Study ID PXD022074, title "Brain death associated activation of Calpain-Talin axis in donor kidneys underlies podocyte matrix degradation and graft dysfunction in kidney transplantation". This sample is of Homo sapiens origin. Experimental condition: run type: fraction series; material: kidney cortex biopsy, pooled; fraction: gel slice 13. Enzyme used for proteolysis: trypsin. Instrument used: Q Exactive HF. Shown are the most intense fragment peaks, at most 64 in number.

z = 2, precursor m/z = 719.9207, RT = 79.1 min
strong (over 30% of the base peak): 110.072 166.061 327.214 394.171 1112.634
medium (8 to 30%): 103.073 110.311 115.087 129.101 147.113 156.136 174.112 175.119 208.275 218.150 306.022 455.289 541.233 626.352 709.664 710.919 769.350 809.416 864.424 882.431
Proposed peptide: [Formyl]-HLDFLDILLLAK (90%)
Calculated monoisotopic mass: 1437.8232 Da; Mass error: +2.6 ppm; Intensity explained: 58%; Bonds covered: 7 of 11; Observed mass: 1437.827 Da; Order not fixed by the main ion series: L2-D3, L5-D6
Labelled peaks: 110.07 [Imm-H]; 129.10 [y1-H2O]; 147.11 [y1]; 166.06 [b1]; 218.15 [y2]; 394.17 [b3]; 541.23 [b4]; 710.92 [precursor-H2O++]; 769.35 [b6]; 864.42 [b7-H2O]; 882.43 [b7]